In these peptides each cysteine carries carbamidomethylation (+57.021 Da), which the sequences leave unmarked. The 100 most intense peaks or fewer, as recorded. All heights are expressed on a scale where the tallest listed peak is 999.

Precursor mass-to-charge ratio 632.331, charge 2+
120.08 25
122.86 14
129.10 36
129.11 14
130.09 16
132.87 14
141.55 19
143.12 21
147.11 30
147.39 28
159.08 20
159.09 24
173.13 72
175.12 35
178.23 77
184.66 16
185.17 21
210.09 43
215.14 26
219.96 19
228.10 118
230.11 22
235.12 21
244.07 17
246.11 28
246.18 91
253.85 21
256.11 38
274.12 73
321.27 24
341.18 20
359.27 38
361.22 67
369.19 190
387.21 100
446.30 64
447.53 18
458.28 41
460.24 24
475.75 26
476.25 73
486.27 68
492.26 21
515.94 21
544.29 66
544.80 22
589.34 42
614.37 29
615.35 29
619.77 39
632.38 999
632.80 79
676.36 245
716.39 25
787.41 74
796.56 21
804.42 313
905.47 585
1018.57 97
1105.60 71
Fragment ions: 175.12 = y1 +R, 361.22 = y3 +SV, 476.25 = y4 +D, 589.34 = y5 +L, 676.36 = y6 +S, 804.42 = y7 +Q, 905.47 = y8 +T, 1018.57 = y9 +L, 1105.60 = y10 +S, 159.08 = b2 +AS, 246.11 = b3 +S, 460.24 = b5 +LT, 787.41 = y7-NH3, 544.29 = y10-H2O(2+), 228.10 = b3-H2O, 341.18 = b4-H2O, 215.14 = internal-LT, 230.11 = internal-TQ, 129.11 = Imm-R
First choice: ASSLTQSLDSVR, 0.99
Mods: none; Formula: C51H90N16O21; Calculated mass: 1262.6466 Da; Matched intensity: 43%; Backbone bonds with an ion: 9 of 11; Neutral mass: 1262.647 Da; Stretches of unproven order: A1-S2, S10-V11

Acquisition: Organisms in this study: Spodoptera frugiperda and Trichoplusia ni. The sample: strain: High Five; material: cells; extract: tryptic peptides, high pH reversed-phase prefractionated; method: MaxQuant Andromeda peak list, HCD FTMS. The digestion used trypsin. Fragment peaks have been charge-reduced to 1+ wherever their charge could be determined.